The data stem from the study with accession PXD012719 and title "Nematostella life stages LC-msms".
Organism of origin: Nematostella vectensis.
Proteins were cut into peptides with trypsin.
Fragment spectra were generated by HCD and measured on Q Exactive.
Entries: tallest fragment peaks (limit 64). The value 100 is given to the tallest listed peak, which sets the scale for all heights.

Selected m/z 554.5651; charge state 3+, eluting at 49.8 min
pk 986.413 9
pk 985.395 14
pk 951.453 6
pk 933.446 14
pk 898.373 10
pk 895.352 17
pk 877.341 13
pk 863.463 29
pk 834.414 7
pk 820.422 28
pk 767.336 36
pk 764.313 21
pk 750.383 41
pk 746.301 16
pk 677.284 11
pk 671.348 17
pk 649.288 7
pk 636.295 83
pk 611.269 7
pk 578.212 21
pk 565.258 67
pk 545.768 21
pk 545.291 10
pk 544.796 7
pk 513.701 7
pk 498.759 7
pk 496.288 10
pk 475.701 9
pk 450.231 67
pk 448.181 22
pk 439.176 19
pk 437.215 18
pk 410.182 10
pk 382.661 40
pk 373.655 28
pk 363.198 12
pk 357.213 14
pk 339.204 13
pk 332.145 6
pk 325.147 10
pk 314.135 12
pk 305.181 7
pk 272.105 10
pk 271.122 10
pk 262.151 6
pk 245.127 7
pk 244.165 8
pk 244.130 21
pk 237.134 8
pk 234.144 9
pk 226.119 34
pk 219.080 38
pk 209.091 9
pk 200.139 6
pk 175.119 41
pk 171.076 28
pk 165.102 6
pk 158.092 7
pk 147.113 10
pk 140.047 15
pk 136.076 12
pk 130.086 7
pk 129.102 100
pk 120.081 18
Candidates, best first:
  DMGHHVSMMADSTSR - 99%
Modifications: none | Monoisotopic mass: 1660.6756 Da | Share of listed intensity explained: 50% | Bond coverage: 11 of 14 | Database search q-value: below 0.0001 | Measured neutral mass: 1660.673 Da
What each peak is:
pk 986.413 9 "unassigned"
pk 985.395 14 "unassigned"
pk 951.453 6 "unassigned"
pk 933.446 14 "unassigned"
pk 898.373 10 "y8+"
pk 895.352 17 "b8+"
pk 877.341 13 "b8-H2O+"
pk 863.463 29 "unassigned"
pk 834.414 7 "unassigned"
pk 820.422 28 "unassigned"
pk 767.336 36 "y7+"
pk 764.313 21 "b7+"
pk 750.383 41 "unassigned"
pk 746.301 16 "b7-H2O+"
pk 677.284 11 "b6+"
pk 671.348 17 "unassigned"
pk 649.288 7 "a6+"
pk 636.295 83 "y6+"
pk 611.269 7 "y11++"
pk 578.212 21 "b5+"
pk 565.258 67 "y5+"
pk 545.768 21 "unassigned"
pk 545.291 10 "unassigned"
pk 544.796 7 "unassigned"
pk 513.701 7 "b9++"
pk 498.759 7 "unassigned"
pk 496.288 10 "unassigned"
pk 475.701 9 "unassigned"
pk 450.231 67 "y4+"
pk 448.181 22 "b8++"
pk 439.176 19 "b8-H2O++"
pk 437.215 18 "unassigned"
pk 410.182 10 "unassigned"
pk 382.661 40 "b7++"
pk 373.655 28 "b7-H2O++"
pk 363.198 12 "y3+"
pk 357.213 14 "unassigned"
pk 339.204 13 "unassigned"
pk 332.145 6 "GHH internal"
pk 325.147 10 "unassigned"
pk 314.135 12 "unassigned"
pk 305.181 7 "unassigned"
pk 272.105 10 "unassigned"
pk 271.122 10 "unassigned"
pk 262.151 6 "y2+"
pk 245.127 7 "y2-NH3+"
pk 244.165 8 "unassigned"
pk 244.130 21 "unassigned"
pk 237.134 8 "HV internal"
pk 234.144 9 "unassigned"
pk 226.119 34 "unassigned"
pk 219.080 38 "a2+"
pk 209.091 9 "unassigned"
pk 200.139 6 "unassigned"
pk 175.119 41 "y1+"
pk 171.076 28 "unassigned"
pk 165.102 6 "unassigned"
pk 158.092 7 "y1-NH3+"
pk 147.113 10 "unassigned"
pk 140.047 15 "unassigned"
pk 136.076 12 "unassigned"
pk 130.086 7 "unassigned"
pk 129.102 100 "unassigned"
pk 120.081 18 "unassigned"